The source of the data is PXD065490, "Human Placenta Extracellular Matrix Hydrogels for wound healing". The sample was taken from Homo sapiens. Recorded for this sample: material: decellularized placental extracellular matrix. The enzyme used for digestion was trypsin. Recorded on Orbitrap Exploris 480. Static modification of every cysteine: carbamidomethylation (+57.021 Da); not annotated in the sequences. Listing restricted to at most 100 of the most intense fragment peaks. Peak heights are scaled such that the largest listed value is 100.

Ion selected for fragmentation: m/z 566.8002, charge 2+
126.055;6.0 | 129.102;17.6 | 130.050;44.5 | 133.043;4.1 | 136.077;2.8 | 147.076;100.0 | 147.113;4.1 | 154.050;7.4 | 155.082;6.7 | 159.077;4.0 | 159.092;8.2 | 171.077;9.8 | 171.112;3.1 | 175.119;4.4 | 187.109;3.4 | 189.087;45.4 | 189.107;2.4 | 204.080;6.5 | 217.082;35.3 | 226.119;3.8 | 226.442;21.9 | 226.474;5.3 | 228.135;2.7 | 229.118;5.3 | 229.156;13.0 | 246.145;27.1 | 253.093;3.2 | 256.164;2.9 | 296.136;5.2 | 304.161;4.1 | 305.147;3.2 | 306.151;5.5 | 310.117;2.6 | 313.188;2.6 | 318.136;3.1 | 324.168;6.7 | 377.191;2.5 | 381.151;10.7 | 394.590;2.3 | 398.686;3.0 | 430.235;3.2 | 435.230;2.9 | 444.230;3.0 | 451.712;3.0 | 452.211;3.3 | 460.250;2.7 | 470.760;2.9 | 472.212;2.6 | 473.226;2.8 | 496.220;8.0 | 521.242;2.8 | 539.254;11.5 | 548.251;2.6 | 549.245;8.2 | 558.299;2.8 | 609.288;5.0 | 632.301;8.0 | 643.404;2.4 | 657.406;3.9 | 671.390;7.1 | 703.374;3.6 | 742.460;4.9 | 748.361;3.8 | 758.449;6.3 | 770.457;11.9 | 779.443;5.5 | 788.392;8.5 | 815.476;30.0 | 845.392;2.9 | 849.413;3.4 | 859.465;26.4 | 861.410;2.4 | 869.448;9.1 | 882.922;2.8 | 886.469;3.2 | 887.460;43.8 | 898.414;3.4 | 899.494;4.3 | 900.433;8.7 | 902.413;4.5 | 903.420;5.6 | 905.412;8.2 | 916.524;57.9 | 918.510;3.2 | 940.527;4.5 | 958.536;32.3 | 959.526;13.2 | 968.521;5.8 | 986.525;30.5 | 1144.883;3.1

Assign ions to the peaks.
- 147.076: y1
- 916.524: y9
- 189.087: a2
- 130.050: y1-NH3
- 887.460: b9
- 217.082: b2
- 958.536: a10
- 986.525: b10
- 815.476: y8
- 246.145: y2
- 859.465: a9
- 869.448: b9-H2O
- 788.392: b8
- 632.301: b6
- 758.449: y7
- 968.521: b10-H2O
- 229.118: y2-NH3
- 899.494: y9-NH3
- 159.077: int. TG
- 657.406: y6
- 444.230: b9++
- 435.230: b9-H2O++
- 256.164: int. VGV
- 228.135: y2-H2O

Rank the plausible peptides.
SETGTRVGVVQ (prob. 0.99)

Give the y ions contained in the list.
y1, y2, y6, y7, y8 and y9.

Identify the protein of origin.
Collagen alpha-2(VI) chain (COL6A2, P12110), residues 654 to 664.

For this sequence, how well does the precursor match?
The theoretical value, m/z 566.8015, yields a relative error of -2.3 ppm.